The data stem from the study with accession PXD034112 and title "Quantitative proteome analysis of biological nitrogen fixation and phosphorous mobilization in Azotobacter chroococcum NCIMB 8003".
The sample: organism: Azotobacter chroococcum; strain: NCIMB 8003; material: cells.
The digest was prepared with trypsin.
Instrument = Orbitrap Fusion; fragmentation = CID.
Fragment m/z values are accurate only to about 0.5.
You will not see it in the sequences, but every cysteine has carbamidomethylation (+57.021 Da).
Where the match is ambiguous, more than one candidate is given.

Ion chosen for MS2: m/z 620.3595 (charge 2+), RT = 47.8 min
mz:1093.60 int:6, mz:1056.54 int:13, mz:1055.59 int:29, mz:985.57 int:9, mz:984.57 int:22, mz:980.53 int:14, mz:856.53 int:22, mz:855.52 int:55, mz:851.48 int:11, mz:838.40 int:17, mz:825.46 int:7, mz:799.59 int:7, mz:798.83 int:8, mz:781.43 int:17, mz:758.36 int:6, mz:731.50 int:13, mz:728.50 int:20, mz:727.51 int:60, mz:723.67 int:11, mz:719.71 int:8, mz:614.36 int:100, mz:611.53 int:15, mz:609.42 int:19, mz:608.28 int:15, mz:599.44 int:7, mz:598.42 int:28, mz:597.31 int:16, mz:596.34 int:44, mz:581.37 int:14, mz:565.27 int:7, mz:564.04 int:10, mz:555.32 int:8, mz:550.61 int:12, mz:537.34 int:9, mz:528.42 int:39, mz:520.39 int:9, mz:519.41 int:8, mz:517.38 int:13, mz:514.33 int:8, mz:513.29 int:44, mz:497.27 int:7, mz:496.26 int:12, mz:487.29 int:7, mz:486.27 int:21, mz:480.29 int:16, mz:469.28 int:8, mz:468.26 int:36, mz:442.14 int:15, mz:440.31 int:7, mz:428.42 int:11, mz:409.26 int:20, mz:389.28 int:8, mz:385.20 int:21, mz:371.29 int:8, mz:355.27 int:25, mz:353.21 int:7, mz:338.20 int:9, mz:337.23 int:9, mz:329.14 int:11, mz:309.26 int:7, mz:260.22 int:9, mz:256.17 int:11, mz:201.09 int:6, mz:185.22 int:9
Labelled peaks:
614.36  y6
727.51  y7
855.52  y8
513.29  b5
528.42  y10(2+)
1055.59  y10
598.42  a6
856.53  y8 M+1
984.57  y9
385.20  b4
728.50  y7 M+1
609.42  b6-NH3
611.53  prec-H2O(2+)
608.28  b6-H2O
980.53  b10
517.38  y5
1056.54  y10 M+1
496.26  b5-NH3
428.42  y8(2+)
851.48  b9
256.17  b3
564.04  y11(2+)
260.22  y2
185.22  b2
985.57  y9 M+1
389.28  y3
514.33  b5 M+1
371.29  y3-H2O
519.41  y10-H2O(2+)
1093.60  b11
Top hit: LAAEQIPGAELK (very high, 99%)
Mods: none | Formula: C55H94N14O18 | Calculated mass: 1238.6871 Da | Mass error: +14.0 ppm | Intensity explained: 60% | Bonds covered: 10 of 11 | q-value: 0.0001 | Residues the ladder does not order: G8-A9